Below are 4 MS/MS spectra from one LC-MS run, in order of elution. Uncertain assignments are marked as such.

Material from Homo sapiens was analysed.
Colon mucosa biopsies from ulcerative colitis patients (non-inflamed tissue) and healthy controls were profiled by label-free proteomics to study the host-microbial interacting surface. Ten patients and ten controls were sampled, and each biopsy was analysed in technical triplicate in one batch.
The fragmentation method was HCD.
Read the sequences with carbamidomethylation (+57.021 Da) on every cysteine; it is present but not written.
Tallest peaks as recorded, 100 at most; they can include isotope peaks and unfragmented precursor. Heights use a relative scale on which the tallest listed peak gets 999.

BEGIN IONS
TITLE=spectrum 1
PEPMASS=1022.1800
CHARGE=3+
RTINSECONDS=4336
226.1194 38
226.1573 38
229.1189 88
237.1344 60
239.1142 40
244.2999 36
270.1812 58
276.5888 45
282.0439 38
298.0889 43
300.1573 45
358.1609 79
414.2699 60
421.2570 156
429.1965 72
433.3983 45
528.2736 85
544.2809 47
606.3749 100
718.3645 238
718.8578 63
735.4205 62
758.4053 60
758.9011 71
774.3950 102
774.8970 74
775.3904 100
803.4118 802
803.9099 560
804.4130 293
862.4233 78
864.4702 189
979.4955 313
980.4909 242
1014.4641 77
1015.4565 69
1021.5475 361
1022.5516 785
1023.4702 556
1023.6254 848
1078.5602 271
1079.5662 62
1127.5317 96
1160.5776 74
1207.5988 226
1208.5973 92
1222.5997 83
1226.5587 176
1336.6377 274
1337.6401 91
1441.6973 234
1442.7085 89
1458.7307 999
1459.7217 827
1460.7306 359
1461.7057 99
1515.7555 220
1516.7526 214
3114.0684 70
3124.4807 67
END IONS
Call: RSSFSQ[Deamidated]HARTSGRVAVEEVDEEGKFVR
Chance of being right: 0.55
Other contenders: RSSFSQHARTSGRVAVEEVDEEGKFVR as its M+1 isotope (confidence 0.30)
The 1 Da shift has two readings: isotope or deamidation.
Source protein: Prelamin-A/C (LMNA, P02545)
What each peak is (best match): internal VE (229.1189) | internal VAV (270.1812) | internal AVE (300.1573) | internal VEE (358.1609) | y3 (421.2570) | y5 (606.3749) | y12^2 (718.3645) | y6 (735.4205) | y14^2 (803.4118) | y14^2 M+1 (803.9099) | y14^2 M+2 (804.4130) | y7 (864.4702) | y8 (979.4955) | y8 M+1 (980.4909) | y9 (1078.5602) | y9 M+1 (1079.5662) | y10 (1207.5988) | y10 M+1 (1208.5973) | y11 (1336.6377) | y11 M+1 (1337.6401) | b13-18 (1441.6973) | b13-18 M+1 (1442.7085)

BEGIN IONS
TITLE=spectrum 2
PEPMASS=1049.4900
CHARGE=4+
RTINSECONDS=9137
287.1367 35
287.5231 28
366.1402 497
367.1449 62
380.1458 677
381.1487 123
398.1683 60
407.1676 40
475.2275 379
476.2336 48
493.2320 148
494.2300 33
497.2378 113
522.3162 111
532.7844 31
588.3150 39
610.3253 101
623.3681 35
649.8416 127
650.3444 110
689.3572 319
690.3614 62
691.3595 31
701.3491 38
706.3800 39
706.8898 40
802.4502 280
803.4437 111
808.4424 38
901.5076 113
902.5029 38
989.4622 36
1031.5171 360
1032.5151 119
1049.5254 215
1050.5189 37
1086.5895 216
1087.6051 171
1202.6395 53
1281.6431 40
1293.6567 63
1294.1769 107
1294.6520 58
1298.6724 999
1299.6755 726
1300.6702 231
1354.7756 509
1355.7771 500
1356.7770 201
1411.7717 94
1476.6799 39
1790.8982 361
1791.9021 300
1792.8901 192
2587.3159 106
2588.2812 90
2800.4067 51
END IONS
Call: CYVALDFENEMATAASSSSLEKSYELPDGQVITIGNER
Chance of being right: 0.60
What each peak is: y2-17 (287.1367) | internal SYE (380.1458) | internal SYE M+1 (381.1487) | internal PDGQ (398.1683) | y4 (475.2275) | y4 M+1 (476.2336) | internal SYEL (493.2320) | internal PDGQV (497.2378) | y5 (588.3150) | internal PDGQVI (610.3253) | y12^2 (649.8416) | y12^2 M+1 (650.3444) | y6 (689.3572) | y6 M+1 (690.3614) | y6 M+2 (691.3595) | y13^2 (706.3800) | y7 (802.4502) | y8 (901.5076) | y8 M+1 (902.5029) | y10 (1086.5895) | y12-17 (1281.6431) | y12 (1298.6724) | y12 M+1 (1299.6755) | y12 M+2 (1300.6702) | y13 (1411.7717) | y16 (1790.8982) | y16 M+1 (1791.9021) | y16 M+2 (1792.8901)

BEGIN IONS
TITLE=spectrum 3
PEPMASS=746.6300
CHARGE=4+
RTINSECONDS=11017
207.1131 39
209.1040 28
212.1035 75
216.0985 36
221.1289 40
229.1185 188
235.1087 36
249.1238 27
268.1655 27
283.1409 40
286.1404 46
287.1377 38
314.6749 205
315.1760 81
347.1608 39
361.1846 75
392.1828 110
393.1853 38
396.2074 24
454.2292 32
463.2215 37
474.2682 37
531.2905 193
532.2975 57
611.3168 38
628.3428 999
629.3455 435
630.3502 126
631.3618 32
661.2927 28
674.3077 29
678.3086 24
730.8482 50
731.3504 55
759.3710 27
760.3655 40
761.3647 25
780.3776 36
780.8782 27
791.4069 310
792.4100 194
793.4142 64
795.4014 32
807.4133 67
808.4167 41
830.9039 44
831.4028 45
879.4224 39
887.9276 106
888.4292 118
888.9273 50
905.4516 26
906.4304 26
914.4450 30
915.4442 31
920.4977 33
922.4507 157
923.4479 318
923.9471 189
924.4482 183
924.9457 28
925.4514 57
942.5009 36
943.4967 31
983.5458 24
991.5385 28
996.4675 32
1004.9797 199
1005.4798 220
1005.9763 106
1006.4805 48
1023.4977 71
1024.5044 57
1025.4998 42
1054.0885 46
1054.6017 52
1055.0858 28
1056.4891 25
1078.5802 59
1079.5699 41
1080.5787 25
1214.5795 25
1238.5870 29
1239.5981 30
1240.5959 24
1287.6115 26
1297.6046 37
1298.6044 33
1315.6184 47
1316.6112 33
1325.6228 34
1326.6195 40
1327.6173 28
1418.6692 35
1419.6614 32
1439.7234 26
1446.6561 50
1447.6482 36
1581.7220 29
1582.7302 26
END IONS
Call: [Acetyl]-DVDIRKDLYANTVLSGGTTMYPGIADR
Chance of being right: 0.90
Molecular formula: C129H207N35O44S
Backbone bonds with an ion: 9 of 26
What each peak is: internal YA-28 (207.1131) | internal NT (216.0985) | a2 (229.1185) | internal YA (235.1087) | internal PGI (268.1655) | internal ANT (287.1377) | y6^2 (314.6749) | y6^2 M+1 (315.1760) | y3 (361.1846) | internal DLY (392.1828) | internal DLY M+1 (393.1853) | y7^2 (396.2074) | internal PGIAD (454.2292) | internal DLYA (463.2215) | y4 (474.2682) | y5 (531.2905) | y5 M+1 (532.2975) | y6-17 (611.3168) | y6 (628.3428) | y6 M+1 (629.3455) | y6 M+2 (630.3502) | y7 (791.4069) | y7 M+1 (792.4100) | y7 M+2 (793.4142) | y8 (922.4507) | y9 (1023.4977) | y9 M+1 (1024.5044) | y9 M+2 (1025.4998) | y12 (1238.5870) | y12 M+1 (1239.5981) | y12 M+2 (1240.5959) | y13 (1325.6228) | y13 M+1 (1326.6195) | y13 M+2 (1327.6173)

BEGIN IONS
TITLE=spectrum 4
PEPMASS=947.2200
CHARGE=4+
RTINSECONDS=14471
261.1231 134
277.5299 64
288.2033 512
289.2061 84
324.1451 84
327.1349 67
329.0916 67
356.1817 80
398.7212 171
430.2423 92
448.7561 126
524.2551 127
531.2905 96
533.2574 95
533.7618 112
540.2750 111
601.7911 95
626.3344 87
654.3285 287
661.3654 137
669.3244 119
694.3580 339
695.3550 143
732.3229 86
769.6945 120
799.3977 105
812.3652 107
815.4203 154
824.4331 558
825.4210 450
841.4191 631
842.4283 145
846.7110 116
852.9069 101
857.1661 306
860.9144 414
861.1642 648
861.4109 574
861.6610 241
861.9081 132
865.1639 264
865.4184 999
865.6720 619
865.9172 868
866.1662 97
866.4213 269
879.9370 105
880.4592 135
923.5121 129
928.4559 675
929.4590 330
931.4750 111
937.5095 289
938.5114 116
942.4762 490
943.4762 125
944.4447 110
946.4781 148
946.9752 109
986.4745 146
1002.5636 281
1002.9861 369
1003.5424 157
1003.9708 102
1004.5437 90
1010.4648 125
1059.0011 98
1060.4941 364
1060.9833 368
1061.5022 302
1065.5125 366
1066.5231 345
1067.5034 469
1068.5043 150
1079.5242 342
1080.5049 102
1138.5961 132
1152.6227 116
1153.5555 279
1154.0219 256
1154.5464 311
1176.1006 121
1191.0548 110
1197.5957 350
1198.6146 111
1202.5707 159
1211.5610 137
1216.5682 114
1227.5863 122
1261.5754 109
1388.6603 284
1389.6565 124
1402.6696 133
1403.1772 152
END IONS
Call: TLKYPIEHGIITNWDDMEKIWHHSFYNELR
Chance of being right: 0.90
Molecular formula: C175H253N45O48S
Backbone bonds with an ion: 15 of 29
What each peak is: y2 (288.2033) | y2 M+1 (289.2061) | y8-18^2 (524.2551) | y4 (531.2905) | y8^2 (533.2574) | y8^2 M+1 (533.7618) | y9^2 (601.7911) | y5 (694.3580) | y5 M+1 (695.3550) | y12^2 (815.4203) | y6 (841.4191) | y6 M+1 (842.4283) | y27^4 (861.6610) | y27^4 M+1 (861.9081) | y13^2 (879.9370) | y7 (928.4559) | y7 M+1 (929.4590) | y15^2 (1002.9861) | y16^2 (1060.4941) | y8 (1065.5125) | y8 M+1 (1066.5231) | b10 (1152.6227) | y9 (1202.5707) | y10 (1388.6603) | y10 M+1 (1389.6565) | y22^2 (1402.6696) | y22^2 M+1 (1403.1772)